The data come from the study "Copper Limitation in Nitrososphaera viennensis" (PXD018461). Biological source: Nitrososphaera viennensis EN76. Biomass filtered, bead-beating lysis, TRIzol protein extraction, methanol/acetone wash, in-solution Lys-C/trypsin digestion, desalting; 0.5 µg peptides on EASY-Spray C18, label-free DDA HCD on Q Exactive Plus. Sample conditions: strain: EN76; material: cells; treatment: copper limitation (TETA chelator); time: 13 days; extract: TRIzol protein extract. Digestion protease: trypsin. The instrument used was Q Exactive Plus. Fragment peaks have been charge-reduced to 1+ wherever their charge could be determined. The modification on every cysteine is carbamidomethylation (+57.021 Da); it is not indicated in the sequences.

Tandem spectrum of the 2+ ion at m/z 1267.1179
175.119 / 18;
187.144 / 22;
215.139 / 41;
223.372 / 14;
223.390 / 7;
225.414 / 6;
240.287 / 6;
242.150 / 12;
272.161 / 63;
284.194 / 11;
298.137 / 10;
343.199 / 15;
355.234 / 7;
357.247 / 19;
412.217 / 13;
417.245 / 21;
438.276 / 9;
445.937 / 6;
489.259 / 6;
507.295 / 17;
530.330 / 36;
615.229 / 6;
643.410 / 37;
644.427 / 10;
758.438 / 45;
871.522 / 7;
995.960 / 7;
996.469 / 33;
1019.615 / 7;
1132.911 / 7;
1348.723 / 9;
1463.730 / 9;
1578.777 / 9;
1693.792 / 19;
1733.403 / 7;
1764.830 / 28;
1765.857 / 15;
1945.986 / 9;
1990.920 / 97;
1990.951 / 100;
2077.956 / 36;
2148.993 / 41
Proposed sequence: TIGIASPEADDDNSEFLDLLLER, 0.99
PTMs: none | Chemical formula: C109H173N27O42 | Calculated monoisotopic mass: 2532.2231 Da | Mass error: -0.7 ppm | Cleavages seen: 15 of 22 | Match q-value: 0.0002 | Source protein: MoaD/ThiS family protein (NVIE_010180, A0A060HF07) | Species: Nitrososphaera viennensis | Precursor neutral mass: 2532.221 Da | Stretches of unproven order: T1-I2, P7-E8, D12-F16, L21-E22
Identified fragments:
y(1): 175.119
a(2): 187.144
b(2): 215.139
GIA internal: 242.150
b(3): 272.161
IGI internal: 284.194
PEA internal: 298.137
IGIA internal: 355.234
y(3): 417.245
b(5)-H2O: 438.276
y(4): 530.330
y(5): 643.410
y(6): 758.438
y(7): 871.522
y(17) 2+: 995.960
y(12): 1463.730
y(13): 1578.777
y(14): 1693.792
y(15): 1764.830
y(17): 1990.920
y(18): 2077.956
y(19): 2148.993